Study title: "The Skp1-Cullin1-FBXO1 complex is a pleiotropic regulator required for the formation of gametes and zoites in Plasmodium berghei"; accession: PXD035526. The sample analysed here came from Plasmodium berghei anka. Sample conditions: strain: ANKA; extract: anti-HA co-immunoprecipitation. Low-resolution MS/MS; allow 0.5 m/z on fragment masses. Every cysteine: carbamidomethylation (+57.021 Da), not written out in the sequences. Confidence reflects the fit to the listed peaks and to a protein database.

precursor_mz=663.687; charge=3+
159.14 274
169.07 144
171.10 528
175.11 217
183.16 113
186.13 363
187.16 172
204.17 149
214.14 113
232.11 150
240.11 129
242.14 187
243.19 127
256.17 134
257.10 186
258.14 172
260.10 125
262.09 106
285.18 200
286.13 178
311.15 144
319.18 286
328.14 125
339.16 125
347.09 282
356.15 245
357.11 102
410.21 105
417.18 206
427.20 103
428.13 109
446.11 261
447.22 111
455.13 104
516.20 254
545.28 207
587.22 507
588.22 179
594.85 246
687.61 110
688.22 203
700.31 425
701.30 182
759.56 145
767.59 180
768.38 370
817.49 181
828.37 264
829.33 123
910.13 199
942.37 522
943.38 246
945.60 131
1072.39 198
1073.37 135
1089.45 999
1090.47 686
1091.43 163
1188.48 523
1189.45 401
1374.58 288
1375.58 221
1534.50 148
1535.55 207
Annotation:
ion	m/z
y1 +R	175.11
y3 +NK	417.18
y4 +V	516.20
y5 +A	587.22
y6 +L	700.31
y7 +Q	828.37
y8 +N	942.37
y9 +F	1089.45
y10 +V	1188.48
y10++	594.85
y11 +W	1374.58
y11++	688.22
y12++ +C	768.38
y13++ +V	817.49
y15++ +AN	910.13
y16++ +A	945.60
b2 +VA	171.10
b3 +A	242.14
b4 +N	356.15
b5 +V	455.13
y9++ or y13+++	545.28
y5 iso1	588.22
y6 iso1	701.30
y7 iso1	829.33
y8 iso1	943.38
y9 iso1	1090.47
y10 iso1	1189.45
y11 iso1	1375.58
Sequence: VAANVCWVFNQLAVNKR
Match probability: 0.99
Mods: only the fixed ones | Bonds covered: 15 of 16 | Neutral mass: 1988.039 Da